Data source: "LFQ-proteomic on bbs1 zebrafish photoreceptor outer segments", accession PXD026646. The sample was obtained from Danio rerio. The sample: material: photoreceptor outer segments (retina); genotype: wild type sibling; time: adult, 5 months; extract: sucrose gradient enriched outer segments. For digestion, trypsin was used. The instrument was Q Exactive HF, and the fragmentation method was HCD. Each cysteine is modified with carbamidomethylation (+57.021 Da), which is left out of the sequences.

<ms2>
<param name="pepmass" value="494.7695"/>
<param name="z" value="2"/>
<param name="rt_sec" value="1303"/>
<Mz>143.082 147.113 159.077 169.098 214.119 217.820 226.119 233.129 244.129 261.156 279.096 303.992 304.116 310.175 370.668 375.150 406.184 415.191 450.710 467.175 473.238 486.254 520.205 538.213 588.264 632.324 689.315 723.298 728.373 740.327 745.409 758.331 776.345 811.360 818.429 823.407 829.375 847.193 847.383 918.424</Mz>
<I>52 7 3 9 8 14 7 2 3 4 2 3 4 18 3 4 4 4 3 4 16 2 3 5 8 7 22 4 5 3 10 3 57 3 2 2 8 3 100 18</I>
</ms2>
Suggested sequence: DKLEEINK
Conf.: 90%
PTMs: none | Elemental formula: C42H73N11O16 | Calculated monoisotopic mass: 987.5237 Da | Precursor mass error: +0.8 ppm | Explained intensity: 9% | Backbone bonds with an ion: 5 of 7 | Source protein: Allograft inflammatory factor 1-like (aif1l, Q6PBZ5) | Protein positions: 22-29 | Order taken from the database: D1-K2, E5-I6
Identified fragments: 147.113: y1 | 226.119: b2-H2O | 244.129: b2 | 261.156: y2 | 486.254: b4 | 632.324: y5 | 745.409: y6
Likely co-fragmented peptide: AAASTDYYK, charge 2, m/z 495.23; its peaks: 143.082: b2 | 214.119: b3 | 310.175: y2 | 473.238: y3 | 588.264: y4 | 689.315: y5 | 776.345: y6 | 847.383: y7 | 918.424: y8